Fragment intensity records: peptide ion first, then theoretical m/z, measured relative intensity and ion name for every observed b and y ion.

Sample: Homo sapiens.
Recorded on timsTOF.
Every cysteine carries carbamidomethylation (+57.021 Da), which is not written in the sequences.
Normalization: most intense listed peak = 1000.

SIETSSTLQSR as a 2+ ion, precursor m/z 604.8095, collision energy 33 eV
```
431.2137, 991 (b4)
503.2936, 676 (y4)
518.2457, 898 (b5)
604.3413, 722 (y5)
605.2777, 519 (b6)
691.3734, 713 (y6)
778.4053, 565 (y7)
879.4531, 1000 (y8)
947.4680, 444 (b9)
1008.4956, 981 (y9)
1034.5000, 250 (b10)
```

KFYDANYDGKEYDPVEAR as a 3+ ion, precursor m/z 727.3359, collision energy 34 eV
```
343.6770, 464 (y6++)
370.1741, 122 (b6++)
425.2087, 55 (y7++)
439.2340, 326 (b3)
474.2671, 326 (y4)
509.2193, 276 (b8++)
554.2609, 254 (b4)
571.3198, 873 (y5)
582.2882, 906 (y10++)
601.7775, 199 (b10++)
625.2980, 243 (b5)
639.8017, 204 (y11++)
666.2988, 563 (b11++)
686.3468, 304 (y6)
721.3333, 608 (y12++)
739.3409, 287 (b6)
747.8304, 326 (b12++)
778.3548, 298 (y13++)
805.3439, 1000 (b13++)
813.8734, 370 (y14++)
849.4101, 580 (y7)
853.8703, 663 (b14++)
871.3868, 718 (y15++)
902.4043, 348 (b7)
903.4045, 315 (b15++)
952.9185, 486 (y16++)
967.9258, 215 (b16++)
978.4527, 563 (y8)
1017.4312, 265 (b8)
1026.4528, 249 (y17++)
1074.4528, 298 (b9)
1106.5476, 210 (y9)
1163.5691, 50 (y10)
1278.5961, 276 (y11)
```

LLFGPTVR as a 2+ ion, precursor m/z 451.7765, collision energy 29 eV
```
431.2653, 169 (b4)
472.2878, 131 (y4)
529.3093, 1000 (y5)
676.3777, 988 (y6)
789.4617, 238 (y7)
```

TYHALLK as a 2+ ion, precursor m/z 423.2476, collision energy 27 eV
```
260.1969, 431 (y2)
373.2809, 438 (y3)
402.1772, 686 (b3)
444.3181, 496 (y4)
473.2143, 1000 (b4)
581.3770, 686 (y5)
586.2984, 759 (b5)
699.3824, 533 (b6)
744.4403, 401 (y6)
```

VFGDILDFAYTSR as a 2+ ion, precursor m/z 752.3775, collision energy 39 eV
```
247.1441, 470 (b2)
304.1656, 419 (b3)
363.1987, 209 (y3)
419.1925, 307 (b4)
526.2620, 405 (y4)
532.2766, 130 (b5)
597.2991, 386 (y5)
645.3607, 354 (b6)
744.3675, 525 (y6)
760.3876, 265 (b7)
859.3945, 1000 (y7)
972.4785, 288 (y8)
1085.5626, 307 (y9)
1257.6110, 507 (y11)
1404.6794, 126 (y12)
```

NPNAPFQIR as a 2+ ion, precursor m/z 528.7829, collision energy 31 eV
```
288.2030, 652 (y2)
326.1459, 443 (b3)
563.3300, 279 (y4)
660.3828, 1000 (y5)
731.4199, 380 (y6)
845.4628, 715 (y7)
```

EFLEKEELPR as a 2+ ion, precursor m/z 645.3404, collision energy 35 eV
```
272.1717, 599 (y2)
277.1183, 653 (b2)
385.2558, 567 (y3)
390.2024, 630 (b3)
514.2984, 449 (y4)
519.2449, 409 (b4)
643.3409, 197 (y5)
771.4359, 1000 (y6)
776.3825, 441 (b6)
900.4785, 488 (y7)
1013.5626, 268 (y8)
1018.5092, 575 (b8)
```

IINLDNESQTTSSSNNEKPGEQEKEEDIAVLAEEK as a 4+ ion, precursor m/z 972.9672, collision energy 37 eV
```
341.2183, 641 (b3)
454.3024, 519 (b4)
476.2351, 473 (y4)
569.3293, 1000 (b5)
683.3723, 580 (b6)
1021.5181, 290 (y18++)
1128.5531, 481 (b10)
1130.0222, 160 (b21++)
```

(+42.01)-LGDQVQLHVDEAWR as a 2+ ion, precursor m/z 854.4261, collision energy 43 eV
```
361.1983, 898 (y2)
432.2354, 704 (y3)
561.2780, 517 (y4)
676.3049, 169 (y5)
775.3734, 178 (y6)
796.4199, 1000 (b7)
912.4323, 500 (y7)
1025.5164, 381 (y8)
1032.5472, 831 (b9)
1153.5748, 373 (y9)
```

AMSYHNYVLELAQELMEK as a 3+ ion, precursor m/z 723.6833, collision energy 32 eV
```
481.2548, 689 (y8++)
520.2800, 515 (y4)
649.3225, 340 (y5)
661.3159, 602 (b11++)
777.3811, 553 (y6)
848.4182, 272 (y7)
961.5023, 1000 (y8)
1090.5449, 796 (y9)
```

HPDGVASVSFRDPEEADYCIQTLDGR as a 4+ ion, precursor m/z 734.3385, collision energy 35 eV
```
232.1404, 437 (y2)
235.1190, 437 (b2)
401.7245, 301 (y7++)
460.2514, 390 (y4)
481.7398, 404 (y8++)
506.2358, 230 (b5)
561.2991, 854 (y5)
577.2729, 188 (b6)
577.2911, 1000 (b11++)
634.8046, 296 (b12++)
664.3049, 329 (b7)
689.3577, 700 (y6)
747.8522, 249 (b14++)
763.3734, 394 (b8)
802.4418, 423 (y7)
812.3735, 502 (b15++)
847.8921, 282 (b16++)
850.4053, 441 (b9)
905.4056, 423 (b17++)
962.4724, 230 (y8)
986.9372, 244 (b18++)
1066.9525, 418 (b19++)
1123.4946, 502 (b20++)
1125.5358, 42 (y9)
```